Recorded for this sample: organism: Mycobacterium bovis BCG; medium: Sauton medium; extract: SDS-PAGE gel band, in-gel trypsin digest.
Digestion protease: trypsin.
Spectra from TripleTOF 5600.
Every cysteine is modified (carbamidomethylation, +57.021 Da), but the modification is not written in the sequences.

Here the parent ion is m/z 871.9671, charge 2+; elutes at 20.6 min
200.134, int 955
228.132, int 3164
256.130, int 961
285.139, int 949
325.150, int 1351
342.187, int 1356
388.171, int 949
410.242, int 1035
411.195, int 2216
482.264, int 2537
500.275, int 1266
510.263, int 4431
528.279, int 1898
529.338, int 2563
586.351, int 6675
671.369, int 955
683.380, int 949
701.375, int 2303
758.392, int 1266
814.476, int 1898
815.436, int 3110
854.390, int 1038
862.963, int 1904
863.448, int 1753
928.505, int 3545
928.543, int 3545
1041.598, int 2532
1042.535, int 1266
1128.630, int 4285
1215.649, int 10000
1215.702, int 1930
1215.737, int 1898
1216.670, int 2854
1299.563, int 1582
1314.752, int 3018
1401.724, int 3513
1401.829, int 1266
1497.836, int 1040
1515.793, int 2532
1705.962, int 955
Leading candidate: NLNSVSSLNLDGPTLAK
Match confidence: very strong
Chemical formula: C74H127N21O27 | Explained intensity: 72% | Bond coverage: 11 of 16 | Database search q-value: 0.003 | Termini: one end was not made by the enzyme
Assignments: y(5) at 529.338 | y(6) at 586.351 | y(7) at 701.375 | y(8) at 814.476 | y(9) at 928.505 | y(10) at 1041.598 | y(11) at 1128.630 | y(12) at 1215.649 | y(13) at 1314.752 | y(14) at 1401.724 | y(15) at 1515.793 | y(15)++ at 758.392 | b(2) at 228.132 | b(5) at 528.279 | b(8) at 815.436 | b(10) at 1042.535 | y(7)-H2O at 683.380 | b(3)-NH3 at 325.150 | b(4)-H2O at 411.195 | b(5)-H2O at 510.263 | p-H2O++ at 862.963 | p-NH3++ at 863.448 | internal GPT at 256.130